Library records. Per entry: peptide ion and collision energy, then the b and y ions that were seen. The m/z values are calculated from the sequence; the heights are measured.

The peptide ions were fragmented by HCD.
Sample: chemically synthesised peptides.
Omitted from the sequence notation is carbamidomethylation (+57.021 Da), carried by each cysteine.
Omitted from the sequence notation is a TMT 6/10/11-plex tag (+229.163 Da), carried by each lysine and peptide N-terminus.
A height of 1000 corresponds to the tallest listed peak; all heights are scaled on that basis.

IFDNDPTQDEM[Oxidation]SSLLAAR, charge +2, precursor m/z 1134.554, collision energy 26
(175.12,60) <y1>
(246.16,40) <y2>
(317.19,70) <y3>
(343.25,190) <b1>
(430.28,30) <y4>
(490.32,60) <b2>
(543.36,20) <y5>
(605.35,450) <b3>
(717.43,30) <y7>
(719.39,50) <b4>
(834.42,1000) <b5>
(864.46,40) <y8>
(993.50,180) <y9>
(1032.52,20) <b7>
(1108.53,30) <y10>
(1160.58,30) <b8>
(1275.61,100) <b9>
(1434.69,360) <y13>
(1663.76,50) <y15>

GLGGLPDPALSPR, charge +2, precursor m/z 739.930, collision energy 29
(175.12,10) <y1>
(272.17,20) <y2>
(287.19,20) <b1>
(359.20,10) <y3>
(400.28,50) <b2>
(457.30,20) <b3>
(514.32,30) <b4>
(627.40,120) <b5>
(640.38,1000) <y6>
(839.48,670) <b7>
(852.46,40) <y8>
(1079.58,20) <y11>
(1120.66,10) <b10>

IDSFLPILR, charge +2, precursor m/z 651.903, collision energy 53
(175.12,1000) <y1>
(288.20,120) <y2>
(306.22,20) <y5++>
(343.25,240) <b1>
(401.29,30) <y3>
(458.28,880) <b2>
(498.34,230) <y4>
(545.31,980) <b3>
(611.42,40) <y5>
(692.38,690) <b4>
(758.49,20) <y6>
(805.47,180) <b5>
(845.52,150) <y7>
(960.55,20) <y8>

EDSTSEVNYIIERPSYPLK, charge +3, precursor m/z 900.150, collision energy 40
(293.71,20) <y3++>
(359.21,370) <b1>
(376.28,770) <y1>
(474.24,780) <b2>
(489.36,90) <y2>
(545.33,140) <y7++>
(561.27,180) <b3>
(586.41,1000) <y3>
(609.86,20) <y8++>
(662.32,250) <b4>
(666.40,50) <y9++>
(722.94,30) <y10++>
(749.35,220) <b5>
(749.48,160) <y4>
(804.47,50) <y11++>
(836.51,110) <y5>
(878.39,920) <b6>
(883.44,80) <b13++>
(911.03,80) <y13++>
(933.56,610) <y6>
(977.46,370) <b7>
(1019.06,60) <y15++>
(1057.02,40) <b16++>
(1069.59,40) <y16++>
(1089.66,70) <y7>
(1091.51,670) <b8>
(1105.54,40) <b17++>
(1113.10,110) <y17++>
(1162.09,70) <b18++>
(1170.62,40) <y18++>
(1218.70,70) <y8>
(1254.57,310) <b9>
(1331.79,110) <y9>
(1367.65,110) <b10>
(1444.87,60) <y10>
(1607.94,40) <y11>
(1721.98,70) <y12>